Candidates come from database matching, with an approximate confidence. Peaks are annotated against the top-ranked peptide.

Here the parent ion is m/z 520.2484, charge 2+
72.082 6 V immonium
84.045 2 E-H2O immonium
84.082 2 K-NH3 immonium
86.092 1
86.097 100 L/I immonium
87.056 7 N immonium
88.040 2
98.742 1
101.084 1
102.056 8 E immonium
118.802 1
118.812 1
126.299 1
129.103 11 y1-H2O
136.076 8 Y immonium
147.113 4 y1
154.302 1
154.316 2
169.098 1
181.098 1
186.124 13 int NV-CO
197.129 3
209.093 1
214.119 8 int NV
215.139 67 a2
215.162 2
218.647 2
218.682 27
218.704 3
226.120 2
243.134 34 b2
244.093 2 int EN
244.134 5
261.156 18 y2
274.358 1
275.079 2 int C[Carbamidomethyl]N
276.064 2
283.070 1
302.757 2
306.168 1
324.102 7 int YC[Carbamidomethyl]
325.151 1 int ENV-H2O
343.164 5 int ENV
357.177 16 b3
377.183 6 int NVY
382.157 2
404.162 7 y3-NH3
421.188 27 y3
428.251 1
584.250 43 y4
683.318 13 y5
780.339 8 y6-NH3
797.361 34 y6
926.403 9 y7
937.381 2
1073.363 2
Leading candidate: LENVYC[Carbamidomethyl]NK
Confidence: 0.99
Mods: carbamidomethylation on C6 | Formula: C44H70N12O15S | Precursor mass error: +1.7 ppm | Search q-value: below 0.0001 | Protein match: 2-oxoglutarate dehydrogenase, mitochondrial (Ogdh1, A8JNU6) | Neutral mass: 1038.482 Da

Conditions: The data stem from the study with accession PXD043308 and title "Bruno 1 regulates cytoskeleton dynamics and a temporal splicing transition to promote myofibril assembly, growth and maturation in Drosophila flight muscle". The analysed material came from Drosophila melanogaster. The peptides come from proteins digested with trypsin. Precursors were fragmented using HCD; instrument: Q Exactive HF.